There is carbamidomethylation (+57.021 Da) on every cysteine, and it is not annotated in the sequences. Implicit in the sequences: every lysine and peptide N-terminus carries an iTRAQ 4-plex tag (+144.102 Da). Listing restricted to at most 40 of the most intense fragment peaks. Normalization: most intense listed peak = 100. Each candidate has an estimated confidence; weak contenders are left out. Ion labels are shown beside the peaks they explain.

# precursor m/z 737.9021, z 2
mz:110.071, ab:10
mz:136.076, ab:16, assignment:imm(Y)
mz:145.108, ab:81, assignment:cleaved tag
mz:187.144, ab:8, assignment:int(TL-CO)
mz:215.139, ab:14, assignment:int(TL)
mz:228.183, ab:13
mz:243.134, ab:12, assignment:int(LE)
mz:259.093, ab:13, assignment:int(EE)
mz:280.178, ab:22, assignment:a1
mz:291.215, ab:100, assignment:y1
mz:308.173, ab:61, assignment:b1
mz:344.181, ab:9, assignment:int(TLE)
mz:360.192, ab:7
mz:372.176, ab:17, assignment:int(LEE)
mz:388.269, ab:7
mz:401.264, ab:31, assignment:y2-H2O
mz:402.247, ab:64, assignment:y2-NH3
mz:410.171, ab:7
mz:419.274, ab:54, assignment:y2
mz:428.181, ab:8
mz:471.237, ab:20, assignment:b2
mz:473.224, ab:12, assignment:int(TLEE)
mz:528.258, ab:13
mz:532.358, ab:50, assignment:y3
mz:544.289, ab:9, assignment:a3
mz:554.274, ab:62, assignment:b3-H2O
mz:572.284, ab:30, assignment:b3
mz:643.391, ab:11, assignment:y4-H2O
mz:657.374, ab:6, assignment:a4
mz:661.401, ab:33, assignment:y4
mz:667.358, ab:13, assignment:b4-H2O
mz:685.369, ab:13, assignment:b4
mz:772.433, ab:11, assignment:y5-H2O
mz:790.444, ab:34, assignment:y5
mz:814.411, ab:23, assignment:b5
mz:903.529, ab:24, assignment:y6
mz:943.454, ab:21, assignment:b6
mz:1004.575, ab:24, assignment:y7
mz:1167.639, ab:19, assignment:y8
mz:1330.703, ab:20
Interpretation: YYTLEEIQK (99%)
PTMs: only the fixed ones; Molecular formula: C63[13C]6H107N13[15N]2O20; Monoisotopic mass: 1473.7959 Da; Intensity explained: 92%; Backbone bonds with an ion: 8 of 8; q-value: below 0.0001; Source protein: Cytochrome b5 (Cyb5a, P56395); Location: 11-19; Species: Mus musculus; Measured neutral mass: 1473.790 Da; Residues whose order the peaks leave open: none

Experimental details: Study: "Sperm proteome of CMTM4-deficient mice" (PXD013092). Organism(s): Mus musculus. Sample conditions: material: sperm; itraq mix: Cmtm4 knockout and wild type. The protease used was trypsin. MS/MS acquired on Q Exactive.